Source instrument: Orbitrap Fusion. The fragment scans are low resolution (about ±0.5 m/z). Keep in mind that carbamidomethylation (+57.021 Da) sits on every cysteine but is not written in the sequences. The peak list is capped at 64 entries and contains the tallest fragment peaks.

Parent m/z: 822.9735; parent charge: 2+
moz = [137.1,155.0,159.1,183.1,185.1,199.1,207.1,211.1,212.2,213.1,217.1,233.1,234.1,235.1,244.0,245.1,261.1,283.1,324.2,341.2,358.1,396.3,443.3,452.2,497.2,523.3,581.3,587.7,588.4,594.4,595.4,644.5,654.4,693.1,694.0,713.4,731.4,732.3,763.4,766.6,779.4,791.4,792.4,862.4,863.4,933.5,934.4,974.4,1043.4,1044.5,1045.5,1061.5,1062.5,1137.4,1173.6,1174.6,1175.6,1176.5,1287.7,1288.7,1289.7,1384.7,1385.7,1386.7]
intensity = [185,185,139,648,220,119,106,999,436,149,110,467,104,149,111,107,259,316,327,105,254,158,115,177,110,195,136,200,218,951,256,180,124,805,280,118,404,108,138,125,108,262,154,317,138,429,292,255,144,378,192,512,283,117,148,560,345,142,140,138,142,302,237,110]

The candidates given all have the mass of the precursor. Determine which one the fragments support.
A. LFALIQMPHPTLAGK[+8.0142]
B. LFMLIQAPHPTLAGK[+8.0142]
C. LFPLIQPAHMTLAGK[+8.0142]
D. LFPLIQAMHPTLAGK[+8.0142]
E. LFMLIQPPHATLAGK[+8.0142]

Option: D; peptide: LFPLIQAMHPTLAGK[+8.0142]. The b and y ions that match come to 11 for A, 11 for B, 16 for C, 19 for D and 9 for E.

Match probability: 0.99
Explained peaks: y1 = 155.0, y3 = 283.1, y4 = 396.3, y5 = 497.2, y6 = 594.4, y7 = 731.4, y8 = 862.4, y9 = 933.5, y10 = 1061.5, y11 = 1174.6, y11++ = 587.7, y12 = 1287.7, y12++ = 644.5, y13 = 1384.7, y13++ = 693.1, y14++ = 766.6, b2 = 261.1, b3 = 358.1, y1-H2O = 137.1, y7-H2O = 713.4, y10-NH3 = 1044.5, b3-NH3 = 341.2, a2 = 233.1, a4 = 443.3, y6 M+1 = 595.4, y7 M+1 = 732.3, y8 M+1 = 863.4, y9 M+1 = 934.4, y10-NH3 M+1 = 1045.5, y10 M+1 = 1062.5, y11 M+1 = 1175.6, y12 M+1 = 1288.7, y13 M+1 = 1385.7